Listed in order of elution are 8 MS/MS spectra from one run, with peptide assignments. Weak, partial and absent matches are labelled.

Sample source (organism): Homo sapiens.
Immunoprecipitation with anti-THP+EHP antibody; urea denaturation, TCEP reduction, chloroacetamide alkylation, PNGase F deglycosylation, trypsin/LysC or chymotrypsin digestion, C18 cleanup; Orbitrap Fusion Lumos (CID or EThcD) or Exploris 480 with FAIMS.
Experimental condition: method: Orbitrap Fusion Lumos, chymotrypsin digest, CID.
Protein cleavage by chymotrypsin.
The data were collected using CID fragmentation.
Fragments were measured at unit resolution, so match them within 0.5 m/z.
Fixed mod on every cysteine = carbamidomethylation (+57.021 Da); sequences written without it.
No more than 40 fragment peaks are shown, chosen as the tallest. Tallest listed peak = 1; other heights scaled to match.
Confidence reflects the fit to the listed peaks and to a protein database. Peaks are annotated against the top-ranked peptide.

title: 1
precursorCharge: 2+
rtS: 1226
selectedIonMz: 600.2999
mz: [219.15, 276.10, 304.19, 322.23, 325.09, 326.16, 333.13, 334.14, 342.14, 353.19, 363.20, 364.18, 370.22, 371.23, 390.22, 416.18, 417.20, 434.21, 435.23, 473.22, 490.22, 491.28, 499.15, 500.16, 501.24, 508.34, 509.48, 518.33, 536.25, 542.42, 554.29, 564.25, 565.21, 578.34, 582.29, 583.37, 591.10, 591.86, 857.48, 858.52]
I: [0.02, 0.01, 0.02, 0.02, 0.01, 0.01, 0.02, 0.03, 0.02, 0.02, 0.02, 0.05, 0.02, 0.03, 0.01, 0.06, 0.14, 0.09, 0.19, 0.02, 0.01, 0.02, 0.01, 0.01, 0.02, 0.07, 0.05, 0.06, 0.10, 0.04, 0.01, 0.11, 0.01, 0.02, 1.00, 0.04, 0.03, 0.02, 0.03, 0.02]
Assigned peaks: none
Ranking: no peptide assigned

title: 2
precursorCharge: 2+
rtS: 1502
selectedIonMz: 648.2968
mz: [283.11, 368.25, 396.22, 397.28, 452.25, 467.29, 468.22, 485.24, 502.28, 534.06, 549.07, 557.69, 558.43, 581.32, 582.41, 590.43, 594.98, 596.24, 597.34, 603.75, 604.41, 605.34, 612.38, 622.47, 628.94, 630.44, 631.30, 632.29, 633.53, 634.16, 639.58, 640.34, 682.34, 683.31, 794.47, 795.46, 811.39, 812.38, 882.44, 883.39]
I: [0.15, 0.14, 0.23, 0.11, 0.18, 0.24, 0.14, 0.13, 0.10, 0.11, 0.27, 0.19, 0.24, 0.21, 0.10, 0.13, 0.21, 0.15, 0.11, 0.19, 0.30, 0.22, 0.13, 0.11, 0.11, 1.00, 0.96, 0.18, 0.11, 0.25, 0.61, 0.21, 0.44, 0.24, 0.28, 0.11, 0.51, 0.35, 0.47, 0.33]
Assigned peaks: y3 = 452.25, y4 = 581.32, y5 = 682.34, y6 = 811.39, y7 = 882.44, b5 = 485.24, b3-H2O = 283.11, b4-H2O = 396.22, b5-H2O = 467.29, b6-H2O = 596.24, p-H2O 2+ = 639.58, y4 13C = 582.41, y5 13C = 683.31, y6 13C = 812.38, y7 13C = 883.39
Ranking:
1) EGNLAETENRY [near certain]
Modifications: none
Elemental formula: C53H82N16O22
Backbone bonds with an ion: 5 of 10
Protein match: Keratin, type I cytoskeletal 17 (KRT17, Q04695)

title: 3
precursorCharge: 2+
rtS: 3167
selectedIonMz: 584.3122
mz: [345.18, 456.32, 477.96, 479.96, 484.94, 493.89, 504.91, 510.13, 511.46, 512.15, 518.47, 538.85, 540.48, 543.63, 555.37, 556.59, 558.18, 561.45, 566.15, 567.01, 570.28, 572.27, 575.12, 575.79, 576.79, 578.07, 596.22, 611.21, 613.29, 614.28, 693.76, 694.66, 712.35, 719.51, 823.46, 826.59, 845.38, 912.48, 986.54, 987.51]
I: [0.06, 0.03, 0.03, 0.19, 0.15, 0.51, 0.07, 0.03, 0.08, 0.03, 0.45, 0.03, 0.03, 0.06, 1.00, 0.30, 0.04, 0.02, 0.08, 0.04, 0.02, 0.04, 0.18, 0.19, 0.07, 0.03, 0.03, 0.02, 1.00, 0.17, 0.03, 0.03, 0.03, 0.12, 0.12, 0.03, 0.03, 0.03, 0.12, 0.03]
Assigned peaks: y2 = 345.18, y5 = 613.29, y6 = 712.35, y8 = 912.48, b4 = 456.32, b5 = 555.37, b8 = 823.46, b9 = 986.54, b9 2+ = 493.89, y5-NH3 = 596.22, b9-H2O 2+ = 484.94, p-H2O 2+ = 575.12, y5 13C = 614.28, b9 13C = 987.51
Ranking:
1) VRVTVPGNYY [very likely]
Modifications: none
Elemental formula: C54H82N14O15
Backbone bonds with an ion: 5 of 9
Protein match: IgGFc-binding protein (FCGBP, Q9Y6R7)

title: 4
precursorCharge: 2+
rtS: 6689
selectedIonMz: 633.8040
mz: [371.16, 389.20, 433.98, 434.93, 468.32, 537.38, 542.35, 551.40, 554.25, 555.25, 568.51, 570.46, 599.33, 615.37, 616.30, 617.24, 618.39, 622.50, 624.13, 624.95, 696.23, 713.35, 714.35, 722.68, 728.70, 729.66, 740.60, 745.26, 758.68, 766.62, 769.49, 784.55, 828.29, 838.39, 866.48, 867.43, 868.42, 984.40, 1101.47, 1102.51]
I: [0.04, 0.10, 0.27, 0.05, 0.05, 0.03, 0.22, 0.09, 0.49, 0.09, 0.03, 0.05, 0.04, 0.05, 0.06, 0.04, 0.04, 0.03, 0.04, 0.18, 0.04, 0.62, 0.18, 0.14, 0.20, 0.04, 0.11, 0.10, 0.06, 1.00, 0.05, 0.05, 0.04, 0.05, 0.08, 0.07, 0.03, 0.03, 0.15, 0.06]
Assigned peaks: y5 = 554.25, y8 = 838.39, b6 = 713.35, b7 = 828.29, b10 = 1101.47, b6-NH3 = 696.23, b9-H2O = 984.40, p-H2O 2+ = 624.95, y5 13C = 555.25, b6 13C = 714.35, b10 13C = 1102.51
Ranking:
1) WLEQGVDSSVF [very likely]
Modifications: none
Elemental formula: C58H83N13O19
Backbone bonds with an ion: 4 of 10
Protein match: Out at first protein homolog (OAF, Q86UD1)

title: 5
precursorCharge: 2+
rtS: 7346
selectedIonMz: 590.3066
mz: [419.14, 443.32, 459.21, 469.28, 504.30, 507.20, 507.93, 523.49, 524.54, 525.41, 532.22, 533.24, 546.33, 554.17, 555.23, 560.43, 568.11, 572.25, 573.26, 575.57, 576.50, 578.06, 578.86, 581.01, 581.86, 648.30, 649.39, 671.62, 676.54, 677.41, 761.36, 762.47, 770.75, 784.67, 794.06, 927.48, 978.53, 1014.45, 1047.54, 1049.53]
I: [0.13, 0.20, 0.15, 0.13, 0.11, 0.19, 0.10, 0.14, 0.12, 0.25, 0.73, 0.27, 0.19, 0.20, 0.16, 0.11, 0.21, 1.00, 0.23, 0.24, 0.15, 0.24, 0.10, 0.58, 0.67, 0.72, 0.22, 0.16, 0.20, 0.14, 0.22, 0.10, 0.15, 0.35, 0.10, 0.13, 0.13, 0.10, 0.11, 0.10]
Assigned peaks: y6 = 648.30, y7 = 761.36, b4 = 419.14, b5 = 532.22, b9 = 927.48, b10 = 1014.45, p-H2O 2+ = 581.01, b5 13C = 533.24, y6 13C = 649.39, y7 13C = 762.47
Ranking:
1) FAEALGPLQSF [very likely]
Modifications: none
Elemental formula: C56H82N12O16
Backbone bonds with an ion: 4 of 10

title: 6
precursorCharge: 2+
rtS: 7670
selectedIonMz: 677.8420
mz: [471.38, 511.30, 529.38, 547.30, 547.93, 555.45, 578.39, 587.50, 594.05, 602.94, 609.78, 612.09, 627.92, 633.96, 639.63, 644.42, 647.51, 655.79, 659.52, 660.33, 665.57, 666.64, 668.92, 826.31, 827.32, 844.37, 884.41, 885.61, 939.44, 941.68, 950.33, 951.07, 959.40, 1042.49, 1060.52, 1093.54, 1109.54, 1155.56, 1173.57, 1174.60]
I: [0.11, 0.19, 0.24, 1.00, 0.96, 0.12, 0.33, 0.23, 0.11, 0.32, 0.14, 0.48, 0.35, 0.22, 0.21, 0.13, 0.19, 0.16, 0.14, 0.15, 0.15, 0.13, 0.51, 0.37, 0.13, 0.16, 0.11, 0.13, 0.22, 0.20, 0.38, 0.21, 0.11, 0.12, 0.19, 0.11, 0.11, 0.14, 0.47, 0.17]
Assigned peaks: y7 = 826.31, y8 = 939.44, b6 = 529.38, b7 = 644.42, b9 = 844.37, b10 = 959.40, b11 = 1060.52, b12 = 1173.57, b11-H2O = 1042.49, b12-H2O = 1155.56, y4 or b6-H2O = 511.30, p-H2O 2+ = 668.92, y7 13C = 827.32, b12 13C = 1174.60
Ranking:
1) SGATVIDSLDTLY [near certain]
Modifications: none
Elemental formula: C59H95N13O23
Backbone bonds with an ion: 7 of 12
Protein match: Mannosyl-oligosaccharide 1,2-alpha-mannosidase IC (MAN1C1, Q9NR34)

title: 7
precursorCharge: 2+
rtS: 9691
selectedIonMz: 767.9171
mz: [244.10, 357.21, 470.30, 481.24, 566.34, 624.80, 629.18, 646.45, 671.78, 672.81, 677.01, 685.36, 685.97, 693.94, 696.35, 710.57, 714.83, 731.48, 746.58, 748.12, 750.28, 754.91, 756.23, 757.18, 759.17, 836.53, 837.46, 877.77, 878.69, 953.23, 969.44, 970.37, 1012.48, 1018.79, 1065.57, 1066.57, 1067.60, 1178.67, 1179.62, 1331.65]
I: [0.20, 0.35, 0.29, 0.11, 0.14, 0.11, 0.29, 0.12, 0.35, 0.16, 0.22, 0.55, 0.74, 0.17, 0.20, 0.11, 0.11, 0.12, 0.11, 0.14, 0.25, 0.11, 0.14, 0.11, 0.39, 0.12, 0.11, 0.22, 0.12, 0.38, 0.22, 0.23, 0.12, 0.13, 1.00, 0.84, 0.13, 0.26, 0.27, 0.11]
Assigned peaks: y9 = 1065.57, y10 = 1178.67, y11 2+ = 646.45, y12 2+ = 710.57, b2 = 244.10, b3 = 357.21, b4 = 470.30, b7 = 836.53, b12 2+ = 685.36, p-H2O 2+ = 759.17, y9 13C = 1066.57
Ranking:
1) DQILPRLGFTDLF [near certain]
Modifications: none
Elemental formula: C72H111N17O20
Backbone bonds with an ion: 6 of 12
Protein match: Kallistatin (SERPINA4, P29622)

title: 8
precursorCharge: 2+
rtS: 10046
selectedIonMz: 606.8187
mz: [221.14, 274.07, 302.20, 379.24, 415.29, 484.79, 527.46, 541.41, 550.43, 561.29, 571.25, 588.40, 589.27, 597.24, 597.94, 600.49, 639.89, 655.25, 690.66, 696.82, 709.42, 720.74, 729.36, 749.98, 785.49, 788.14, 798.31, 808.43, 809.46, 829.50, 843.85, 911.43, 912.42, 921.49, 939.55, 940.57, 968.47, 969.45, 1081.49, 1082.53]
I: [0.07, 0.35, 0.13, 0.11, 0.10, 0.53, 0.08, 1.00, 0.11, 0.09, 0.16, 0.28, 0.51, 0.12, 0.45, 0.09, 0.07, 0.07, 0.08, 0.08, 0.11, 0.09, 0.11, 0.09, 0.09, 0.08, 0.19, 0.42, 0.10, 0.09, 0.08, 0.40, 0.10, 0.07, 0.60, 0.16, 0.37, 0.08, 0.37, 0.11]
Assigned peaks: y3 = 302.20, y4 = 415.29, y7 = 729.36, y9 = 939.55, b2 = 274.07, b7 = 798.31, b8 = 911.43, b9 = 968.47, b10 = 1081.49, y9-H2O = 921.49, a5 = 571.25, p-H2O 2+ = 597.94, b8 13C = 912.42, y9 13C = 940.57, b9 13C = 969.45
Ranking:
1) (ac)-ACPLDQAIGLL [near certain]
Modifications: acetylation on the N-terminus
Elemental formula: C53H89N13O17S
Backbone bonds with an ion: 6 of 10
Protein match: Protein S100-A6 (S100A6, P06703)